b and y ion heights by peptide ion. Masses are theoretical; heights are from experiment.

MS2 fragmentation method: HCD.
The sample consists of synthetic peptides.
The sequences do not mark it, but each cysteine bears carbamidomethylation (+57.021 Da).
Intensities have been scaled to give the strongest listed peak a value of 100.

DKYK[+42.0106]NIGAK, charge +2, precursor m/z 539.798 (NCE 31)
147.113	19	y1
218.150	8	y2
244.129	21	b2
275.171	22	y3
388.255	10	y4
407.193	10	b3
418.237	8	y7²⁺
482.285	44	y8²⁺
502.298	23	y5
577.298	7	b4
672.404	44	y6
691.341	6	b5
804.425	5	b6
835.467	100	y7
861.446	5	b7
932.484	5	b8

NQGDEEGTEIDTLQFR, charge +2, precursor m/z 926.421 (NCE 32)
175.119	17	y1
243.109	45	b2
300.130	7	b3
322.187	18	y2
415.157	10	b4
450.246	23	y3
544.200	6	b5
563.330	13	y4
664.378	58	y5
673.242	4	b6
779.405	52	y6
892.489	46	y7
1021.531	37	y8
1122.579	25	y9
1179.600	100	y10
1308.643	40	y11
1437.686	26	y12
1552.713	11	y13
1609.734	54	y14

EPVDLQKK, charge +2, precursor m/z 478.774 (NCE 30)
147.113	38	y1
275.208	31	y2
316.192	11	y5²⁺
365.727	19	y6²⁺
403.266	23	y3
414.253	45	y7²⁺
516.350	48	y4
631.377	100	y5
730.446	49	y6
810.436	16	b7
827.499	7	y7

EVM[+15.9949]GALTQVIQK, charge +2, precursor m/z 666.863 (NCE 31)
147.113	38	y1
229.118	14	b2
275.171	30	y2
376.154	11	b3
388.255	42	y3
415.261	3	y7²⁺
433.175	3	b4
487.324	19	y4
504.212	7	b5
552.808	17	y10²⁺
615.382	23	y5
716.430	97	y6
829.514	100	y7
900.551	20	y8
957.573	93	y9
1104.608	25	y10

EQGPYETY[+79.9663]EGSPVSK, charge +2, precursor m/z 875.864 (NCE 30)
147.113	11	y1
234.145	47	y2
258.108	18	b2
430.266	81	y4
517.298	14	y5
574.320	13	y6
703.362	35	y7
718.803	45	y12²⁺
747.313	36	y13²⁺
946.392	59	y8
1047.439	100	y9
1176.482	17	y10
1436.598	19	y12
1493.620	22	y13

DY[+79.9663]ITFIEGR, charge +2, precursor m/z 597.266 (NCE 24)
175.119	9	y1
232.140	18	y2
359.064	100	b2
361.183	38	y3
472.148	41	b3
474.267	48	y4
539.752	31	y8²⁺
573.196	27	b4
621.336	63	y5
720.264	14	b5
722.383	91	y6
833.348	8	b6
835.467	50	y7
962.391	2	b7
1078.497	2	y8

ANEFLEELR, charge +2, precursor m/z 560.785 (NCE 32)
175.119	13	y1
186.087	50	b2
288.203	23	y2
315.130	28	b3
330.190	1	y5²⁺
417.246	19	y3
462.198	3	b4
546.288	61	y4
659.372	100	y5
806.441	81	y6
935.483	55	y7
1049.526	2	y8

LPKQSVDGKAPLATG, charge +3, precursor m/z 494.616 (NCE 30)
177.087	100	y2
211.144	22	b2
248.124	4	y3
384.716	6	b7²⁺
458.261	6	y5
467.298	8	b4
477.274	8	b9²⁺
512.793	11	b10²⁺
554.330	13	b5
561.319	15	b11²⁺
617.861	31	b12²⁺
636.351	15	y13²⁺
653.380	82	b13²⁺
684.878	19	y14²⁺
714.414	10	y8
768.425	13	b7
825.446	6	b8
829.441	14	y9
1024.579	11	b10